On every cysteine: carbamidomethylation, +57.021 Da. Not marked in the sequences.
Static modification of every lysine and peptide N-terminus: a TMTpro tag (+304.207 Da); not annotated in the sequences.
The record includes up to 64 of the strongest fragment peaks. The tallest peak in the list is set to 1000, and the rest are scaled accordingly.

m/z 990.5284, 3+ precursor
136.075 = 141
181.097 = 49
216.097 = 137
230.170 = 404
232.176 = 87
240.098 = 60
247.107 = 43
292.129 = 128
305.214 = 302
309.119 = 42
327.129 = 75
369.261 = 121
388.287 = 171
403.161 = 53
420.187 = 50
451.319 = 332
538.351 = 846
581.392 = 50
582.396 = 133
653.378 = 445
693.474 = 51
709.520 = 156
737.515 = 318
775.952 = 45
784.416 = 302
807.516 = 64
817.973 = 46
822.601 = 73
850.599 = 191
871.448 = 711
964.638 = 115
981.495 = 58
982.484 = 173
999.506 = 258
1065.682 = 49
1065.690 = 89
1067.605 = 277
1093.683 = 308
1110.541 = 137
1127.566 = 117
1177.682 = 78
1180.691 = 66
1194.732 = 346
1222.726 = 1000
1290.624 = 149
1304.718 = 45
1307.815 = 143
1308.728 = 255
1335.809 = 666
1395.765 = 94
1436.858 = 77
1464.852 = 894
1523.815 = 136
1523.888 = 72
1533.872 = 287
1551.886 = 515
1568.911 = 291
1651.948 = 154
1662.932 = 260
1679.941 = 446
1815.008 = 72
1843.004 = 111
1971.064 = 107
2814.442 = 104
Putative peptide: KINEELESQYQQSMDSK (confidence 99%)
Intensity explained: 78%
Bond coverage: 16 of 16
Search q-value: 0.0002
Neutral mass: 2968.563 Da
Residues the ladder does not order: none
Labelled peaks:
- 451.319: y1
- 538.351: y2
- 653.378: y3
- 784.416: y4
- 871.448: y5
- 999.506: y6
- 1127.566: y7
- 1290.624: y8
- 737.515: b1
- 369.261: b1^2
- 850.599: b2
- 964.638: b3
- 1093.683: b4
- 1222.726: b5
- 1335.809: b6
- 1464.852: b7
- 1551.886: b8
- 1679.941: b9
- 1843.004: b10
- 1971.064: b11
- 981.495: y6-H2O
- 982.484: y6-NH3
- 1110.541: y7-NH3
- 1533.872: b8-H2O
- 709.520: a1
- 822.601: a2
- 1065.690: a4
- 1194.732: a5
- 1307.815: a6
- 1436.858: a7
- 1523.888: a8
- 1651.948: a9
- 1815.008: a10
- 216.097: int SQ
- 292.129: int QY
- 420.187: int QYQ
- 136.075: Imm-Y
- 305.214: whole tag

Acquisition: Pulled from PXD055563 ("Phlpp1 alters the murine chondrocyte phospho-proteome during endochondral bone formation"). Sampled organism(s): Mus musculus. Experimental condition: material: chondrocytes; extract: total protein (unenriched); fraction: 02. Digestion of the proteins employed trypsin. For these measurements the instrument was Orbitrap Fusion Lumos.